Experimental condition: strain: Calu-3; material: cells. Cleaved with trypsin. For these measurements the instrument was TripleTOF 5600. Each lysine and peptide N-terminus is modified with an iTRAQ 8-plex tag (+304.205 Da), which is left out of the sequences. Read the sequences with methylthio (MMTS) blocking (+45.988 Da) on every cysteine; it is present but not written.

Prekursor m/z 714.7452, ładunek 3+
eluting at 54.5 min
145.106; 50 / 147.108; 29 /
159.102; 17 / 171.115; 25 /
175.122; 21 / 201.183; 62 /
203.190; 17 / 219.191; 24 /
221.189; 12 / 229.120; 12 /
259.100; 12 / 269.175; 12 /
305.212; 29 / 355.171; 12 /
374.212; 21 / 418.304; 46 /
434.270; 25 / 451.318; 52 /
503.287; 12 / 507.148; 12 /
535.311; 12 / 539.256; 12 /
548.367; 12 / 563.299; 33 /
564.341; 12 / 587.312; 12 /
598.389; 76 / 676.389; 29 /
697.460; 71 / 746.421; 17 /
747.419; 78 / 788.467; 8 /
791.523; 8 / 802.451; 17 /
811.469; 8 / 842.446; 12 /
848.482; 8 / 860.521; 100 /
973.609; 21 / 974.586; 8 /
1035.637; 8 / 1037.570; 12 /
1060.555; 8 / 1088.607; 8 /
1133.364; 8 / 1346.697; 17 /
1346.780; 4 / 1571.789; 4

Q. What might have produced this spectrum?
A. EELALLDGSNVVFK
Certainty: 0.99

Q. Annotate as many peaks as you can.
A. y1 451.318 | y2 598.389 | y3 697.460 | b2 563.299 | b3 676.389 | b4 747.419 | b7 1088.607 | b10 1346.697 | a2 535.311 | intact tag 305.212

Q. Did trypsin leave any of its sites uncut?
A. None present.

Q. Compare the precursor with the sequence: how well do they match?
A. Error in ppm: -2.6 (calculated m/z 714.7471).

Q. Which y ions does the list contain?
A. y1, y2 and y3.